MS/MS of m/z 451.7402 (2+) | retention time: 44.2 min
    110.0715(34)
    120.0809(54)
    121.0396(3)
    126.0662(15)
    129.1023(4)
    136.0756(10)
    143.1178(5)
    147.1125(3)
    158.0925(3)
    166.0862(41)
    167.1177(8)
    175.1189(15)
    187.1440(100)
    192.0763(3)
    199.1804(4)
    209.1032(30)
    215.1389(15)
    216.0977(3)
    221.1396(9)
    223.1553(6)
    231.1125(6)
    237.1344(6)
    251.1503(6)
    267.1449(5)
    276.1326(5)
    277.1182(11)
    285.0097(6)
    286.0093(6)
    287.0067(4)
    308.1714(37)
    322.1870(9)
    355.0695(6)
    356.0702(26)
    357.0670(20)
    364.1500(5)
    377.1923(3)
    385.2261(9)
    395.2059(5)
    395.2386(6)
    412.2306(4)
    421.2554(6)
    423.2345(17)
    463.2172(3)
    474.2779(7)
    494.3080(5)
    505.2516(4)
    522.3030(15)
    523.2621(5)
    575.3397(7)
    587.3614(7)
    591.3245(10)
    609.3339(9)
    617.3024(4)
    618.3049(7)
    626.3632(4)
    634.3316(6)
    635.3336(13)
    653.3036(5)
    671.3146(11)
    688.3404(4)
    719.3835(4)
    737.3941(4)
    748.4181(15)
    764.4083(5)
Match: TLAHVSQF
Confidence: 99%
Modifications: none; Formula: C41H63N11O12; Theoretical neutral mass: 901.4658 Da; Explained intensity: 62%; Backbone bonds with an ion: 6 of 7; From protein: RNA polymerase II, fourth largest subunit (A0A0F7SU07); Residues the ladder does not order: T1-L2
Fragment annotation: {"immonium H": 110.0715, "immonium F": 120.0809, "y1": 166.0862, "a2": 187.1440, "int AH": 209.1032, "b2": 215.1389, "int SQ": 216.0977, "int HV": 237.1344, "y2-H2O": 276.1326, "y2-NH3": 277.1182, "int AHV": 308.1714, "int LAH": 322.1870, "y3-NH3": 364.1500, "int AHVS": 395.2059, "a4": 395.2386, "int LAHV": 421.2554, "b4": 423.2345, "y4-NH3": 463.2172, "a5": 494.3080, "b5": 522.3030, "b6-H2O": 591.3245, "b6": 609.3339, "y5": 617.3024, "y6-NH3": 671.3146, "y6": 688.3404, "b7-H2O": 719.3835, "b7": 737.3941}

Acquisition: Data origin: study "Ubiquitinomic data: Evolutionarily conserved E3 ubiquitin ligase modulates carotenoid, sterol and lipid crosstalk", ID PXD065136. Derived from Phaffia rhodozyma. Protease used: trypsin. MS instrument: Q Exactive HF-X | fragmentation: HCD.